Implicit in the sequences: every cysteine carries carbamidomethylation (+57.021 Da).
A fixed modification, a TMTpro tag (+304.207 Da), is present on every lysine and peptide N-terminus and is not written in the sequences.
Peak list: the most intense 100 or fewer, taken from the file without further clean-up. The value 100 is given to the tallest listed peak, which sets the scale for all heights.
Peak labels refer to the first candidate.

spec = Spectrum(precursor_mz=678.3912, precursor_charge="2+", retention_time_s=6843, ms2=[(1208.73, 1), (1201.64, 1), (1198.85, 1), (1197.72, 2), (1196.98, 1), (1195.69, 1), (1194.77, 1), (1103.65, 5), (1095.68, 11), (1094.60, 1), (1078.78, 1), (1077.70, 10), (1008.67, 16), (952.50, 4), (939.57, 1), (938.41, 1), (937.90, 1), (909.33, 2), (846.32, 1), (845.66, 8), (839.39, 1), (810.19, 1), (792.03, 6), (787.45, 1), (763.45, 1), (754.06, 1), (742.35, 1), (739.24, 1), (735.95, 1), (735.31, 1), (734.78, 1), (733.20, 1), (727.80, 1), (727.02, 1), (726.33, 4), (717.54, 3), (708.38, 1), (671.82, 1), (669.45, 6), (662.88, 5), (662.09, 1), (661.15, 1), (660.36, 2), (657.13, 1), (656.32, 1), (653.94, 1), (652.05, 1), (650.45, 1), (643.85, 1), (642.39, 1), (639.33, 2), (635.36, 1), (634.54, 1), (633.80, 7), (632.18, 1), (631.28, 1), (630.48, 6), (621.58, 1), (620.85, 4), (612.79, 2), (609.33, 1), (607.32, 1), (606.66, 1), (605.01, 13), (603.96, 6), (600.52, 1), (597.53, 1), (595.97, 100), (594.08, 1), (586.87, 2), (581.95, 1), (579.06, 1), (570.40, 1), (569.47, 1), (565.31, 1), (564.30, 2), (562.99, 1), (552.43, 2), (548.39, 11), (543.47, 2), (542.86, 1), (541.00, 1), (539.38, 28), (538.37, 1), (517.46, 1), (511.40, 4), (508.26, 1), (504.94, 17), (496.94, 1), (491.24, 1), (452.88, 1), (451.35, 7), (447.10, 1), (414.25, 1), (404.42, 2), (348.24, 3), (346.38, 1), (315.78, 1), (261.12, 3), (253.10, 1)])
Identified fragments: 261.12 y2 +LE; 348.24 y3 +S; 511.40 y4 +Y; 726.33 y6 +SQ; 952.50 y8 +LL; 404.42 b1 +V; 630.48 b3 +LL; 717.54 b4 +S; 845.66 b5 +Q; 1008.67 b6 +Y; 1095.68 b7 +S; 1077.70 b7-H2O; 669.45 parent-H2O++; 631.28 b3 isotope; 1078.78 b7-H2O isotope
What it could be:
1. VLLSQYSLE (prob. 99%)
Modified residues: only the fixed ones; Theoretical neutral mass: 1354.7669 Da; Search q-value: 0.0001; From protein: LHFPL tetraspan subfamily member 3 protein (Lhfpl3, Q9CTN8); Position in protein: 214-222; Order taken from the database: L8-E9

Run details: Sample origin: Mus musculus. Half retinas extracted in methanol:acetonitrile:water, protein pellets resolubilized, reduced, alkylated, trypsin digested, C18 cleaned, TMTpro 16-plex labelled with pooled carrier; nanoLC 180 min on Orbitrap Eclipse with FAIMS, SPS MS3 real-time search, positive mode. Experimental condition: material: retina; mixed conditions: nine mouse strains at 4, 12 and 18 months, both sexes, plus pooled carrier channel. Digest: trypsin. The instrument in this experiment was Orbitrap Eclipse; ions were fragmented by CID. Expect fragment mass errors of up to 0.5 m/z.